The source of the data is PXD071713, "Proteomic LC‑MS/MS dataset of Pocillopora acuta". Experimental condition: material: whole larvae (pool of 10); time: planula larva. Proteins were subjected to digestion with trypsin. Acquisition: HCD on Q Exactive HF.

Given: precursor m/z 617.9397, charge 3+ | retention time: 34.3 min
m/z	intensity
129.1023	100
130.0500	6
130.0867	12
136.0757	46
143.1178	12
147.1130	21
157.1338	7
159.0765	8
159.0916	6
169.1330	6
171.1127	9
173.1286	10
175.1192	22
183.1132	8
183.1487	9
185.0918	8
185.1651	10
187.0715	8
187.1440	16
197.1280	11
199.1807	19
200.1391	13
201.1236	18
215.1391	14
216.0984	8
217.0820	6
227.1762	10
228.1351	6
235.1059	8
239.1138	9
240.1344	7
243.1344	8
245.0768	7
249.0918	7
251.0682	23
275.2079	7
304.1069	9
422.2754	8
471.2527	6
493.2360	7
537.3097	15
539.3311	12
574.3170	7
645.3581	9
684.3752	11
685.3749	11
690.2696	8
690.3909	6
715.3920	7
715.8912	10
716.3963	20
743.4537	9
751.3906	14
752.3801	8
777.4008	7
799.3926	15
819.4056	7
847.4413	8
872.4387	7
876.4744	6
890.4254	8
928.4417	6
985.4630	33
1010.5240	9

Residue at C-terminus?
Lysine, written K.

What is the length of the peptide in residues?
The peptide is 16 residues long.

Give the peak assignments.
y1 at 147.11 | y2 at 275.21 | y3 at 422.28 | y4 at 537.31 | y5 at 684.38 | y6 at 799.39 | y7 at 928.44 | y8 at 985.46 | y8^2 at 493.24 | y1-H2O at 129.10 | y1-NH3 at 130.09 | b7-CH4SO at 690.27 | a2 at 249.09

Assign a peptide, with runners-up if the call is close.
M[Oxidation]EDFTGGLGEDFDFKK
Confidence in the match: 99%
Close rivals: -

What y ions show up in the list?
y1, y2, y3, y4, y5, y6, y7 and y8.

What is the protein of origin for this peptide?
Calpain catalytic domain-containing protein (pdam_00019720, A0A3M6TZA6, Pocillopora damicornis), residues 188 to 203; it is shared, with other genes numbering 1.